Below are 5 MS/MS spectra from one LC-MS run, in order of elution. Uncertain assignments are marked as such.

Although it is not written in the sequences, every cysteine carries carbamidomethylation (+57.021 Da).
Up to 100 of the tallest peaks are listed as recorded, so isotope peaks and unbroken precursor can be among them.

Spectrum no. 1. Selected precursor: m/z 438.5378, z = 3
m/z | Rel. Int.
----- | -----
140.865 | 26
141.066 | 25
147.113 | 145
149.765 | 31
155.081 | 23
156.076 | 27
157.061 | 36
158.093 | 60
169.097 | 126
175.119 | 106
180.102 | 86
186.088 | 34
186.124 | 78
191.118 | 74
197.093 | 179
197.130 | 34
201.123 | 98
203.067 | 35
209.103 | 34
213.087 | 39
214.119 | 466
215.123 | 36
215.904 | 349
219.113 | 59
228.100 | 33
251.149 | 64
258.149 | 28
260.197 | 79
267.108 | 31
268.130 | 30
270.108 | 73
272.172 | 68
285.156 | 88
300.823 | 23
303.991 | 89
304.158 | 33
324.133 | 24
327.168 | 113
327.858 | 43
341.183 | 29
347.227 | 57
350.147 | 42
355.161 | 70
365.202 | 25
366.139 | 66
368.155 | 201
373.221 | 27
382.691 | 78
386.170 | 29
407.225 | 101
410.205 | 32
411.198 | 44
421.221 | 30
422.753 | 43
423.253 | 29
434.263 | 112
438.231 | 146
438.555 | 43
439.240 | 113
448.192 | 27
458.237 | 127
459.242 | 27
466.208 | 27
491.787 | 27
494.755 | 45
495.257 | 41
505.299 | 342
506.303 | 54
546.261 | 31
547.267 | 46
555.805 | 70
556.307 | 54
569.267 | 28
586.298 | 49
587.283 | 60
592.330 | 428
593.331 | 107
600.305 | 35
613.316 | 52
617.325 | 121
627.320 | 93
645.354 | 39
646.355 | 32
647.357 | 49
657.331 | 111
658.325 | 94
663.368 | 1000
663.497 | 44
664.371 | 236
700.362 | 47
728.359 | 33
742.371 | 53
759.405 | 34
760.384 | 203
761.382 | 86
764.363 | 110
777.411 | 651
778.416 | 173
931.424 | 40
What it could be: {"GPDLGSEAESSHK": "90%"}
Explained peaks:
* 147.113 = y1
* 155.081 = b2
* 270.108 = b3
* 458.237 = y4
* 459.242 = y4 isotope
* 466.208 = y9++
* 569.267 = y5-H2O
* 587.283 = y5
* 658.325 = y6
* 931.424 = y9
Likely also present: VNASASSLK (2+, m/z 438.74): b2 214.119, y2 260.197, b3 285.156, y3 347.227, y4 434.263, y5 505.299, y6 592.330, y7 663.368, y8 777.411

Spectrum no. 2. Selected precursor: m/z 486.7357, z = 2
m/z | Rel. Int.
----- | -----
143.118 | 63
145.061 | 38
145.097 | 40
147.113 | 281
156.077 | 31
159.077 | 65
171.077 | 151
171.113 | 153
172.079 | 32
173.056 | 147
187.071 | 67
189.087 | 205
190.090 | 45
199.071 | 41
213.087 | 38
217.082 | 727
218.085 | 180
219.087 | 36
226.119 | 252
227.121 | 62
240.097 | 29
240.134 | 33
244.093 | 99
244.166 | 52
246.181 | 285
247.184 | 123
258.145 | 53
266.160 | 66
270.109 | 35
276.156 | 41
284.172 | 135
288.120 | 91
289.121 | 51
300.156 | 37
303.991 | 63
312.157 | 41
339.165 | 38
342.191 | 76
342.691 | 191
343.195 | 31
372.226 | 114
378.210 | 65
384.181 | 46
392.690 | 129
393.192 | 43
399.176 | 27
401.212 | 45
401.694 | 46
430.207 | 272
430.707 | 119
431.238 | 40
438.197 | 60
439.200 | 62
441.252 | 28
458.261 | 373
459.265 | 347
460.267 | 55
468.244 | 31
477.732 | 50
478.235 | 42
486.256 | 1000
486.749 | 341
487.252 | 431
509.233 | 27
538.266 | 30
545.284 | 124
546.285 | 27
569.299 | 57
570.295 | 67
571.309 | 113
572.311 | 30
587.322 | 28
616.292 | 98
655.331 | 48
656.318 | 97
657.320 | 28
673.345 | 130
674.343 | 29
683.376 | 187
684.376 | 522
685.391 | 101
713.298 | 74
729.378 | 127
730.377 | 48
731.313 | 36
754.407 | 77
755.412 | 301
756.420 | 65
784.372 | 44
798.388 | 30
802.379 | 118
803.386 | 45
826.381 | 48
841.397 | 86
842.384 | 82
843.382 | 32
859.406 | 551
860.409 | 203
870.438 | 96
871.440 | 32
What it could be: {"DGALEDPQK": "90%"}
Explained peaks:
* 145.061 = a2
* 147.113 = y1
* 173.056 = b2
* 244.093 = b3
* 258.145 = y2-NH3
* 339.165 = b4-H2O
* 372.226 = y3
* 477.732 = precursor-H2O++
* 478.235 = precursor-H2O++ isotope
* 616.292 = y5
* 729.378 = y6
* 730.377 = y6 isotope
Likely also present: TDAPQPDVK (2+, m/z 485.75): b2 217.082, y2 246.181, b3 288.120, y4 458.261, y6 683.376, y7 754.407

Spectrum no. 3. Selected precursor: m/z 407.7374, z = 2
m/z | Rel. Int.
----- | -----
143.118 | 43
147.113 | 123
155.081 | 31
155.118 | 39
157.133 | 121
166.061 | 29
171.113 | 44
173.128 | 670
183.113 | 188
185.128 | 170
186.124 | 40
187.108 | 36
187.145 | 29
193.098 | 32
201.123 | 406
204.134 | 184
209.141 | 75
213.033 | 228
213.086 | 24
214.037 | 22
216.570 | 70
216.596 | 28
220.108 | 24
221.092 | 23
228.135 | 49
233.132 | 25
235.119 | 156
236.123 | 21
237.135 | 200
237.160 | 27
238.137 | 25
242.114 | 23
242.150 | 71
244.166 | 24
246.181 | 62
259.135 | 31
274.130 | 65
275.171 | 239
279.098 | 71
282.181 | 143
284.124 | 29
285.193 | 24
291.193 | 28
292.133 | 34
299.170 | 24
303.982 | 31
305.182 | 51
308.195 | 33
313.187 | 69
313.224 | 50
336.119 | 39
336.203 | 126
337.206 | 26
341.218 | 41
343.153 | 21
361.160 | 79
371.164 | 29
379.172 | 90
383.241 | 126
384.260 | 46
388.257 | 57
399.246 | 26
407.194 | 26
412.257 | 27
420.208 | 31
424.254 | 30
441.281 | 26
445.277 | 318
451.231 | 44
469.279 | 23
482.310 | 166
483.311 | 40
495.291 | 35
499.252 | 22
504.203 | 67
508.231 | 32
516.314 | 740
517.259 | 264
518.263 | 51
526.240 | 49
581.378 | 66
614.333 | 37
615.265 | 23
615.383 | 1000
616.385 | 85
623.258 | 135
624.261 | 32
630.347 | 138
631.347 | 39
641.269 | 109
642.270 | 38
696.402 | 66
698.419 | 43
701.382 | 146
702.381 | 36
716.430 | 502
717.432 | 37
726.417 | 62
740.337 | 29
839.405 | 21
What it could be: {"IALPDASK": "90%"}
Explained peaks:
* 147.113 = y1
* 157.133 = a2
* 185.128 = b2
* 259.135 = y5++
* 305.182 = y3
* 420.208 = y4
* 499.252 = y5-H2O
* 517.259 = y5
* 518.263 = y5 isotope
* 630.347 = y6
* 631.347 = y6 isotope
* 701.382 = y7
* 702.381 = y7 isotope
Likely also present: HPGSFDVVHVK (3+, m/z 407.88): b2 235.119, y2 246.181, b4 379.172, y3 383.241, y4 482.310, b5 526.240, y5 581.378, b6 641.269, y6 696.402, b7 740.337, b8 839.405

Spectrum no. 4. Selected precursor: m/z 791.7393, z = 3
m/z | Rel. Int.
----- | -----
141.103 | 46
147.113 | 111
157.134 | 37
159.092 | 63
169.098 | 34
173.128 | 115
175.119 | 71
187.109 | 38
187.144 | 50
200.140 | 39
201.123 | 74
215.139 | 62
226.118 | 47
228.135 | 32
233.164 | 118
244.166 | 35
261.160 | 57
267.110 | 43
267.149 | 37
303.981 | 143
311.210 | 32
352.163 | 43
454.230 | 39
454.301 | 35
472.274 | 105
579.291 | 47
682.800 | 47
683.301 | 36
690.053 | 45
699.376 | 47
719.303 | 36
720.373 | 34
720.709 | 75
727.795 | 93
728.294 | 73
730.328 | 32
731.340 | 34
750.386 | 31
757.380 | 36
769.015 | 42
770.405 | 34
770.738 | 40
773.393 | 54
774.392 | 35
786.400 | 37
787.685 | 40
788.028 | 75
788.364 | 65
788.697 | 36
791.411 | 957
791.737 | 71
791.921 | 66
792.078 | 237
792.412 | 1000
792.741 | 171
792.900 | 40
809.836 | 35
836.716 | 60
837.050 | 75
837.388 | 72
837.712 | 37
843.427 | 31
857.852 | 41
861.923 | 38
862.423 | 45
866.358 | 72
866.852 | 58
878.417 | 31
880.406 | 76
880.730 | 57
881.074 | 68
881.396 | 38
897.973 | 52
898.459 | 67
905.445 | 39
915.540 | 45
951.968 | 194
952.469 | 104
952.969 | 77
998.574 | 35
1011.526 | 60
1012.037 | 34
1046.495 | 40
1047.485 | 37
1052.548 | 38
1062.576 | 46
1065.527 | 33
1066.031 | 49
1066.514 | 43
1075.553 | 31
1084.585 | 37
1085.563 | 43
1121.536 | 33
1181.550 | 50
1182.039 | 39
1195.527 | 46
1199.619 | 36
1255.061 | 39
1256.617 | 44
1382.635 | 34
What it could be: {"DVHNIYGLYVHM[Oxidation]ATADGLVLR": "90%"}
Explained peaks:
* 175.119 = y1
* 187.109 = a2
* 352.163 = b3
* 579.291 = b5
* 720.373 = y19+++
* 720.709 = y19+++ isotope
* 770.405 = precursor-CH4SO+++
* 770.738 = precursor-CH4SO+++ isotope
* 791.737 = precursor+++
* 897.973 = y16++
* 915.540 = y9
* 998.574 = y10-CH4SO
* 1011.526 = y18++
* 1012.037 = y18++ isotope
* 1062.576 = y10
* 1199.619 = y11

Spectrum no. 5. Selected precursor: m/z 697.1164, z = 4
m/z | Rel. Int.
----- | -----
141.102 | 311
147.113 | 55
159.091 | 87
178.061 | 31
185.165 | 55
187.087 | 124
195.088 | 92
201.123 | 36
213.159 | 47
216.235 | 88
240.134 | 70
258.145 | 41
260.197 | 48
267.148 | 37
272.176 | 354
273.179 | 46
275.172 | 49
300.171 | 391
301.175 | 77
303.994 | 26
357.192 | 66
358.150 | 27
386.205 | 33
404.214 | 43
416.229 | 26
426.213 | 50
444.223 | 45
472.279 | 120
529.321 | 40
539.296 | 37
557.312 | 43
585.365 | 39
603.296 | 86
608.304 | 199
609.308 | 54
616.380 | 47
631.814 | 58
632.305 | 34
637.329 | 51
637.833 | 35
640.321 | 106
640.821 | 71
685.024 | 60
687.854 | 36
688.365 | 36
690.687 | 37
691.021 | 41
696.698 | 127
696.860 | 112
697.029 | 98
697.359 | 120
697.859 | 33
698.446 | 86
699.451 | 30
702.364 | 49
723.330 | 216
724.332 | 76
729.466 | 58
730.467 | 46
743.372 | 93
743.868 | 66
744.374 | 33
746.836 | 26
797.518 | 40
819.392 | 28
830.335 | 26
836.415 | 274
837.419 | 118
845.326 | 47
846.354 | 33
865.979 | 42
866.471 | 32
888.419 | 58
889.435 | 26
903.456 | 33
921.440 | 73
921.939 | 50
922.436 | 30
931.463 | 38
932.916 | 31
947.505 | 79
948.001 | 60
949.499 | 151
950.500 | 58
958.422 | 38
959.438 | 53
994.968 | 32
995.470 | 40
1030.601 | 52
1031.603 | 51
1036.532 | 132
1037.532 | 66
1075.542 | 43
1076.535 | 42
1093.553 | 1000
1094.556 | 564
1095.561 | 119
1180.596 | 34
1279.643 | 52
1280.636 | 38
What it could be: no confident match

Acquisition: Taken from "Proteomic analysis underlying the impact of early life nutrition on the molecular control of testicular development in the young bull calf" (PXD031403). Sample source (organism): Bos taurus. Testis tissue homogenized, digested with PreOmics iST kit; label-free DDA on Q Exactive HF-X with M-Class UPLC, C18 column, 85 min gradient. Sample conditions: material: testes parenchyma. Digestion enzyme: trypsin. How were the ions fragmented? By HCD.